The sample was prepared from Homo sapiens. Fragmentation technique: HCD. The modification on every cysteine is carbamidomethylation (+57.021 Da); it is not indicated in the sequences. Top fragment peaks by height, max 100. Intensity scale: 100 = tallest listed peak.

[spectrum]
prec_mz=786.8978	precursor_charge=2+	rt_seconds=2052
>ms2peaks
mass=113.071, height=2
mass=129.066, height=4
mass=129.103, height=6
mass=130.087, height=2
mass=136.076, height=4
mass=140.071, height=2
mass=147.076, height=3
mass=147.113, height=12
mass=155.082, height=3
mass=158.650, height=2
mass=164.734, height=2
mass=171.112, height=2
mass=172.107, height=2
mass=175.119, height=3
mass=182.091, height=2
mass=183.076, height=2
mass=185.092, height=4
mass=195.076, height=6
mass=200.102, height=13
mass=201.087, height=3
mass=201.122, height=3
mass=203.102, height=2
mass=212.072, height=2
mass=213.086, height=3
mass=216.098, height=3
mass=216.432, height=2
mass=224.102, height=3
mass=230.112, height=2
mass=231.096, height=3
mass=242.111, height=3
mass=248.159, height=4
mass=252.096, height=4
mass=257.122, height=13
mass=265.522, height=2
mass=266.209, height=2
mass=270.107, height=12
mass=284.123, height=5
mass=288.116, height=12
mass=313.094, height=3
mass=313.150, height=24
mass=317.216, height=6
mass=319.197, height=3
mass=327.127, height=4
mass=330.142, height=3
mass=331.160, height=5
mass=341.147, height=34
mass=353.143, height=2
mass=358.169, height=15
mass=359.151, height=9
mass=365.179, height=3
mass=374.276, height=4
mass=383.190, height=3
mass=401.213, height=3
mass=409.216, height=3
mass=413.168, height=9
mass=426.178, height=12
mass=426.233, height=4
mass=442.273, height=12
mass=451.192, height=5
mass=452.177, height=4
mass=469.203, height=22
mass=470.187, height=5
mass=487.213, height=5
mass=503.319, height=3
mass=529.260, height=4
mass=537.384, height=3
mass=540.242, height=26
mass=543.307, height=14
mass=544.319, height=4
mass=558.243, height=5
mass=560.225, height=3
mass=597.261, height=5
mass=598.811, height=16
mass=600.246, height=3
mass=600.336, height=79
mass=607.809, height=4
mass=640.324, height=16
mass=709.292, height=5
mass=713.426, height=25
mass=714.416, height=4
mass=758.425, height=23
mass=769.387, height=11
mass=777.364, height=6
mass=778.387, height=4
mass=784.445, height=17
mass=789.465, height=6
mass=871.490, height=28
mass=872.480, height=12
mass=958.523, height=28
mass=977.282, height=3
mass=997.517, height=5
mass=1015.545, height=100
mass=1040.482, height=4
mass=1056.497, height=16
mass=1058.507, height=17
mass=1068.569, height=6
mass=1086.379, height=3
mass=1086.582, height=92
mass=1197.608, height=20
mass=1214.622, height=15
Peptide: ETGAQAGSSAIGPEGLK
Certainty: very high
Next best: none close
Elemental formula: C65H109N19O26; Calculated mass: 1571.7791 Da; Error: +1.2 ppm; Bonds covered: 13 of 16; Protein: Alsin (ALS2, Q96Q42); Taxon: Homo sapiens; Residues whose order the peaks leave open: E1-T2, P13-E14, G15-L16
Fragment ions: [(147.113, "y1"), (317.216, "y3"), (543.307, "y5"), (600.336, "y6"), (713.426, "y7"), (784.445, "y8"), (871.490, "y9"), (958.523, "y10"), (1015.545, "y11"), (1086.582, "y12"), (1214.622, "y13"), (231.096, "b2"), (288.116, "b3"), (359.151, "b4"), (487.213, "b5"), (558.243, "b6"), (129.103, "y1-H2O"), (130.087, "y1-NH3"), (997.517, "y11-H2O"), (1068.569, "y12-H2O"), (1197.608, "y13-NH3"), (598.811, "y13-H2O 2+"), (213.086, "b2-H2O"), (270.107, "b3-H2O"), (341.147, "b4-H2O"), (469.203, "b5-H2O"), (470.187, "b5-NH3"), (540.242, "b6-H2O"), (597.261, "b7-H2O"), (203.102, "a2"), (331.160, "a4"), (778.387, "parent-NH3 2+"), (129.066, "internal GA"), (155.082, "internal GP"), (171.112, "internal IG"), (172.107, "internal AQ-CO"), (200.102, "internal AQ"), (216.098, "internal AGS"), (230.112, "internal TGA"), (257.122, "internal GAQ"), (284.123, "internal GPE"), (358.169, "internal TGAQ")]